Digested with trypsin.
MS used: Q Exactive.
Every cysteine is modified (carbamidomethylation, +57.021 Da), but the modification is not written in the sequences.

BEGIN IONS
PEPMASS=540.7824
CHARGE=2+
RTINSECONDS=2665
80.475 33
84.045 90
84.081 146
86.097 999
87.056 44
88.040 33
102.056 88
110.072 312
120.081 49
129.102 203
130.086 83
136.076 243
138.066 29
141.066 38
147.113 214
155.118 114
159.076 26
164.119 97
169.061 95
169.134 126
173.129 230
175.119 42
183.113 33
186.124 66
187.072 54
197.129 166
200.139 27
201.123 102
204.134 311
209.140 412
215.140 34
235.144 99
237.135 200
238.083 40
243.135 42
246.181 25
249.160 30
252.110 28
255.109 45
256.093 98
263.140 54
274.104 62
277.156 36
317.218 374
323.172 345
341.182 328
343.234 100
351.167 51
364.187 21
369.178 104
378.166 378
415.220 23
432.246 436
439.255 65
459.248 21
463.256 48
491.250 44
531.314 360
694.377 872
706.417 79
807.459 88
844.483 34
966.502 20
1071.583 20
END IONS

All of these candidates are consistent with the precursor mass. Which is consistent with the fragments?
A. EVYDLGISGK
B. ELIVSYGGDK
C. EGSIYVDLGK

The answer is EGSIYVDLGK, option C. b and y ion matches: 2 for A, 2 for B and 9 for C.

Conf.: 0.99
Labelled peaks: 84.045 immonium E-H2O, 84.081 immonium K-NH3, 86.097 immonium L/I, 88.040 immonium D, 102.056 a1, 129.102 y1-H2O, 130.086 y1-NH3, 136.076 immonium Y, 147.113 y1, 159.076 a2, 169.061 b2-H2O, 173.129 int SI-CO, 183.113 int SI-H2O, 186.124 y2-H2O, 187.072 b2, 201.123 int SI, 204.134 y2, 235.144 int YV-CO, 249.160 int IY-CO, 256.093 b3-H2O, 263.140 int YV, 274.104 b3, 277.156 int IY, 317.218 y3, 364.187 int SIY, 369.178 b4-H2O, 378.166 int YVD, 415.220 y4-NH3, 432.246 y4, 463.256 int SIYV, 491.250 int IYVD, 531.314 y5, 694.377 y6, 807.459 y7